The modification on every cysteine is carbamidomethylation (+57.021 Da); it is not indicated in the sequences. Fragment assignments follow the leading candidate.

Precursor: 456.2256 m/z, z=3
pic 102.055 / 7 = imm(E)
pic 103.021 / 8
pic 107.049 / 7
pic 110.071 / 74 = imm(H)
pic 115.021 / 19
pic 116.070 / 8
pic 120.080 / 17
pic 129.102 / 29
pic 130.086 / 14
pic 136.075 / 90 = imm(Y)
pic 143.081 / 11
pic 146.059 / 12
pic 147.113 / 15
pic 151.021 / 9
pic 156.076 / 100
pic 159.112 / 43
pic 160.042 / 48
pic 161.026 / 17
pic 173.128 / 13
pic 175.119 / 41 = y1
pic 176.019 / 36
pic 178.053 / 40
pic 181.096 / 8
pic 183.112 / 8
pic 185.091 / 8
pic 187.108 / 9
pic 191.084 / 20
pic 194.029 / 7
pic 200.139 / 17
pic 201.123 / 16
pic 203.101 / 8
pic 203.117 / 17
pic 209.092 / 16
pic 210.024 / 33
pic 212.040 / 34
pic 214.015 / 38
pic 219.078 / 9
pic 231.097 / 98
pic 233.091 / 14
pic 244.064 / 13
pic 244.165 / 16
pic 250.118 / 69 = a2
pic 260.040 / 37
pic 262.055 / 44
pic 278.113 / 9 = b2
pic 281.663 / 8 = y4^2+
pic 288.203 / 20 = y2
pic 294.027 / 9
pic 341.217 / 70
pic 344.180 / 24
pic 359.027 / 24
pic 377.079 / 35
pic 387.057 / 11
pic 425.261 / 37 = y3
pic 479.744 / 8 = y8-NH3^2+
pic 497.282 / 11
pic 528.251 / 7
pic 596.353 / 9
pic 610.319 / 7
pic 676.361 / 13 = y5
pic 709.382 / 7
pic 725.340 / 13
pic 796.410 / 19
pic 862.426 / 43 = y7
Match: NYNLGENHHLR, probability 0.95
PTMs: none
Molecular formula: C58H87N21O18
Mass error: +0.9 ppm
Cleavages seen: 7 of 10
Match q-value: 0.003
Protein: Polypyrimidine tract-binding protein 2 (Ptbp2, Q91Z31)
Order not fixed by the main ion series: N1-Y2, N3-L4, G5-E6

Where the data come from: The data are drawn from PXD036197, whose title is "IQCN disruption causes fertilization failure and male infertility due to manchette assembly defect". Organism: Mus musculus. Sample conditions: strain: C57BL/6J; material: testis; time: 8 weeks of age; extract: calmodulin immunoprecipitation eluate. The enzyme used for digestion was trypsin. Instrument: Q Exactive HF. The software merged each recognised isotope cluster into one peak at charge 1.